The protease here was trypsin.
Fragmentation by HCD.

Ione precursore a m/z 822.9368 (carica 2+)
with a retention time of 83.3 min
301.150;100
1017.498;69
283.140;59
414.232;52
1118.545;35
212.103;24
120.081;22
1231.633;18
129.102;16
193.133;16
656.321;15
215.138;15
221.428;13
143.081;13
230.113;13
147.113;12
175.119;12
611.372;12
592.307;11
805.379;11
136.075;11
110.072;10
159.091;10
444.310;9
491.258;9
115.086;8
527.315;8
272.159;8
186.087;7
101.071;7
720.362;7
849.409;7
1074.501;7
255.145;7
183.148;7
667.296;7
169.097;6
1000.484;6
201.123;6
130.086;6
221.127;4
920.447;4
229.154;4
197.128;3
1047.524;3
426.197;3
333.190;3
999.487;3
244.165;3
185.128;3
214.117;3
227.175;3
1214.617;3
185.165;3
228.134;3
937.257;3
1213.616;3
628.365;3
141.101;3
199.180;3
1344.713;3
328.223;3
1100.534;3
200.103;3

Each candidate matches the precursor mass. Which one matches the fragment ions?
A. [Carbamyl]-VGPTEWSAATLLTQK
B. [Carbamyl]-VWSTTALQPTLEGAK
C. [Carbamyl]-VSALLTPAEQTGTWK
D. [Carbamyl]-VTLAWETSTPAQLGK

[Carbamyl]-VSALLTPAEQTGTWK, option C. How many b and y ions match? 3 for A, 2 for B, 17 for C and 2 for D.

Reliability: 99%
Ions assigned:
- 101.071: immonium Q
- 115.086: a(1)
- 129.102: y(1)-H2O
- 130.086: y(1)-NH3
- 141.101: internal PA-CO
- 143.081: b(1)
- 147.113: y(1)
- 159.091: immonium W
- 169.097: internal PA
- 185.128: internal AL
- 197.128: internal LT-H2O
- 199.180: internal LL-CO
- 212.103: b(2)-H2O
- 215.138: internal LT
- 227.175: internal LL
- 230.113: b(2)
- 272.159: internal SAL
- 283.140: b(3)-H2O
- 301.150: b(3)
- 328.223: internal LLT
- 333.190: y(2)
- 414.232: b(4)
- 426.197: internal PAEQ
- 491.258: y(4)
- 527.315: b(5)
- 592.307: y(5)
- 628.365: b(6)
- 720.362: y(6)
- 849.409: y(7)
- 920.447: y(8)
- 999.487: y(9)-H2O
- 1017.498: y(9)
- 1100.534: y(10)-H2O
- 1118.545: y(10)
- 1213.616: y(11)-H2O
- 1214.617: y(11)-H2O isotope
- 1231.633: y(11)
- 1344.713: y(12)